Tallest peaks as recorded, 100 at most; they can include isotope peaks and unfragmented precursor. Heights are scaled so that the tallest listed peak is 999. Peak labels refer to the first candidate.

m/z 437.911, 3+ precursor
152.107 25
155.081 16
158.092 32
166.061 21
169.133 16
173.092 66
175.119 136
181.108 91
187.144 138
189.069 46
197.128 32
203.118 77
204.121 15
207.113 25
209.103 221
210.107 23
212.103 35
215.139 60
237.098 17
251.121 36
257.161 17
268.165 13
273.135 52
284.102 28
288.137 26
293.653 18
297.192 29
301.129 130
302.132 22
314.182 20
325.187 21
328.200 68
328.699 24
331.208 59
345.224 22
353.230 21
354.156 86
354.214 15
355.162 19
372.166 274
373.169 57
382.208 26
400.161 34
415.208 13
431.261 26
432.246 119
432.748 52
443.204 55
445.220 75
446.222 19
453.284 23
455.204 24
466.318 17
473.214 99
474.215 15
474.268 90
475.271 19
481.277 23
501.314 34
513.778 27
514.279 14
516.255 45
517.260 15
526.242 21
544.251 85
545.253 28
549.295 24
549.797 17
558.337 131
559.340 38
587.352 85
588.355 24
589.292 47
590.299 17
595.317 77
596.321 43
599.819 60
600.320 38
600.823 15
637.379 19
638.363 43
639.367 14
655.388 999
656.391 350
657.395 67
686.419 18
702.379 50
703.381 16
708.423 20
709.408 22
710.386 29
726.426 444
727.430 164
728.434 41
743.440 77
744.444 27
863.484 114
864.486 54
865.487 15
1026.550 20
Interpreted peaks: y1+ 175.119, y3+ 331.208, y5+ 501.314, y6+ 558.337, y7+ 655.388, y7++ 328.200, y8+ 726.426, y9+ 863.484, y9++ 432.246, y10+ 1026.550, y10++ 513.778, y11++ 549.295, y12++ 599.819, b2+ 215.139, b5++ 293.653, y1-NH3+ 158.092, y2-NH3+ 257.161, y3-NH3+ 314.182, y7-NH3+ 638.363, b2-H2O+ 197.128, b3-H2O+ 268.165, a2+ 187.144, PG internal 155.081, TA internal 173.092, HA-CO internal 181.108, HA internal 209.103, PGG internal 212.103, YH-CO internal 273.135, YH internal 301.129, PGGL internal 325.187, AYH internal 372.166, PGGLG internal 382.208, AYHA internal 443.204, TAYH internal 473.214, PGGLGV internal 481.277, HA internal isotope 210.107, YH internal isotope 302.132, y7++ isotope 328.699, AYH internal isotope 373.169, y9++ isotope 432.748, TAYH internal isotope 474.215, y10++ isotope 514.279, y11++ isotope 549.797, y6+ isotope 559.340, y12++ isotope 600.320, y12++ 2nd isotope 600.823, y7-NH3+ isotope 639.367, y7+ isotope 656.391, y7+ 2nd isotope 657.395, y8+ isotope 727.430, y8+ 2nd isotope 728.434, y9+ isotope 864.486, y9+ 2nd isotope 865.487
Suggested sequence: ITAYHAPGGLGVR 99%
Mods: none
Calculated mass: 1310.7095 Da
Matched intensity: 74%
Bond coverage: 10 of 12
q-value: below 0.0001
Species: Ruegeria pomeroyi

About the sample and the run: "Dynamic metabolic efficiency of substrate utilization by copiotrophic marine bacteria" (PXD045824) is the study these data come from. Species listed for the study: Alteromonas macleodii and Ruegeria pomeroyi DSS-3. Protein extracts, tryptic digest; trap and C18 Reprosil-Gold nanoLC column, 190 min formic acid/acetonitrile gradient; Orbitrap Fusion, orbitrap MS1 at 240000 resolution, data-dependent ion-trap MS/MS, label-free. Sample details: strain: DSS-3; material: cells; medium: glucose + acetate. Digestion enzyme: trypsin. MS used: Orbitrap Fusion.